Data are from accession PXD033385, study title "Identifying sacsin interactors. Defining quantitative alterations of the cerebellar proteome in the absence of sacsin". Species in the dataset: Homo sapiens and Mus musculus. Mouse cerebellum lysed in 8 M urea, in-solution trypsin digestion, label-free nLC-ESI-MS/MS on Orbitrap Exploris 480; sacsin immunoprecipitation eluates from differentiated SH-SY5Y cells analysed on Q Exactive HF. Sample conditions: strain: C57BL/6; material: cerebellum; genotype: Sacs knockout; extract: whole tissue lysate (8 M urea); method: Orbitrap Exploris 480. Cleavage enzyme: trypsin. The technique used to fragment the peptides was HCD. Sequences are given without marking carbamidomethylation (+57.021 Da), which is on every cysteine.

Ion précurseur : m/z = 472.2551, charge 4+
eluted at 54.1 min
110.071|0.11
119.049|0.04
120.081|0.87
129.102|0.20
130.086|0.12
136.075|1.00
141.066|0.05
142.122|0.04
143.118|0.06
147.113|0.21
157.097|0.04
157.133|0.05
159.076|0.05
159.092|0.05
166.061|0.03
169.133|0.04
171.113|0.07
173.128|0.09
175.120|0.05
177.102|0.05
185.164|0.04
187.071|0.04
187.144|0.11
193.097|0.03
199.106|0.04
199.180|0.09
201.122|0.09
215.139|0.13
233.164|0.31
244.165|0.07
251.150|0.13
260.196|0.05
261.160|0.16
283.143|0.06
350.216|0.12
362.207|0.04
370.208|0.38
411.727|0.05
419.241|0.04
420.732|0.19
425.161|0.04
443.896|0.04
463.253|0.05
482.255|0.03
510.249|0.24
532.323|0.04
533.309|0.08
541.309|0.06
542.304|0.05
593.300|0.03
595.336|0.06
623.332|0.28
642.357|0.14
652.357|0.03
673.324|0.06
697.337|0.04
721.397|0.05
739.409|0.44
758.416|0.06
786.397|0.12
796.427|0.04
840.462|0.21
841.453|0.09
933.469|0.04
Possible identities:
1) IHVCLYFITPTGHSLK, probability 0.99
Chemical formula: C88H136N22O22S
Monoisotopic mass: 1884.9920 Da
Share of listed intensity explained: 81%
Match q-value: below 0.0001
Order not fixed by the main ion series: I1-H2, G12-S14
Peaks accounted for:
110.071|0.11 imm. H
119.049|0.04 unknown
120.081|0.87 imm. F
129.102|0.20 y1-H2O
130.086|0.12 y1-NH3
136.075|1.00 imm. Y
141.066|0.05 internal-TG-H2O
142.122|0.04 unknown
143.118|0.06 unknown
147.113|0.21 y1
157.097|0.04 unknown
157.133|0.05 unknown
159.076|0.05 internal-TG
159.092|0.05 unknown
166.061|0.03 unknown
169.133|0.04 unknown
171.113|0.07 internal-TP-CO
173.128|0.09 internal-SL-CO
175.120|0.05 unknown
177.102|0.05 unknown
185.164|0.04 unknown
187.071|0.04 unknown
187.144|0.11 internal-IT-CO
193.097|0.03 unknown
199.106|0.04 internal-TP
199.180|0.09 unknown
201.122|0.09 internal-SL
215.139|0.13 internal-IT
233.164|0.31 internal-FI-CO
244.165|0.07 unknown
251.150|0.13 b2
260.196|0.05 y2
261.160|0.16 internal-FI
283.143|0.06 unknown
350.216|0.12 b3
362.207|0.04 internal-FIT
370.208|0.38 y7++
411.727|0.05 y8-H2O++
419.241|0.04 unknown
420.732|0.19 y8++
425.161|0.04 unknown
443.896|0.04 unknown
463.253|0.05 unknown
482.255|0.03 a4
510.249|0.24 b4
532.323|0.04 unknown
533.309|0.08 unknown
541.309|0.06 y5
542.304|0.05 unknown
593.300|0.03 internal-PTGHSL
595.336|0.06 a5
623.332|0.28 b5
642.357|0.14 y6
652.357|0.03 unknown
673.324|0.06 unknown
697.337|0.04 unknown
721.397|0.05 y7-H2O
739.409|0.44 y7
758.416|0.06 unknown
786.397|0.12 b6
796.427|0.04 unknown
840.462|0.21 y8
841.453|0.09 unknown
933.469|0.04 b7